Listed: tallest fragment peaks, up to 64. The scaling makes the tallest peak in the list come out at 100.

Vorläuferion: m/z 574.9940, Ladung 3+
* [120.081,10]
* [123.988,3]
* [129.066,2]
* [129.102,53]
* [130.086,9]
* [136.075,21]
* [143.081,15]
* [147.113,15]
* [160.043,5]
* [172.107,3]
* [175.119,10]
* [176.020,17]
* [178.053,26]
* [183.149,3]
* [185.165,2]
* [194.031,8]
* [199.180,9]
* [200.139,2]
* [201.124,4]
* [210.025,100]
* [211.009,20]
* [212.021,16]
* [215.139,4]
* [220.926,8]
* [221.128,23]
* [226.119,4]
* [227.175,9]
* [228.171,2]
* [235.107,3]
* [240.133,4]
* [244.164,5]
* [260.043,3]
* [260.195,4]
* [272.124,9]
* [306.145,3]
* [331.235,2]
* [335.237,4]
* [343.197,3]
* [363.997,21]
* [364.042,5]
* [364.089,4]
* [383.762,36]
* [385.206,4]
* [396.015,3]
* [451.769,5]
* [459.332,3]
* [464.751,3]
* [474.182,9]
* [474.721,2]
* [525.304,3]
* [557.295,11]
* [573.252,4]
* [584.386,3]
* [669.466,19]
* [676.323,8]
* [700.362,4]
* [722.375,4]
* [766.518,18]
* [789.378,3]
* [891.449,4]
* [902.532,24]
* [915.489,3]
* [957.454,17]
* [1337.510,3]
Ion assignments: 147.113 y1 +K | 331.235 y3 +LA | 459.332 y4 +K | 669.466 y6 +PI | 335.237 y6++ | 766.518 y7 +P | 383.762 y7++ | 143.081 b2 +AA | 272.124 b3 +E | 385.206 b4 +I | 957.454 b9 | 129.102 y1-H2O | 130.086 y1-NH3 | 200.139 y2-H2O | 201.124 y2-NH3 | 343.197 internal VKD | 474.182 internal KDDD
Proposed peptide: AAEIVKDDDPPIKLAK
Posterior probability: 99%
Mods: none; Chemical formula: C77H131N19O25; Calculated mass: 1721.9564 Da; Mass error: +2.2 ppm; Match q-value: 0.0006; Neutral mass: 1721.960 Da; Order not fixed by the main ion series: V5-D9, P11-I12, L14-A15

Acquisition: Sample: Drosophila melanogaster. Sample conditions: material: whole larvae lysate; extract: anti-Myc immunoprecipitation. Enzyme: trypsin. Recorded on Q Exactive.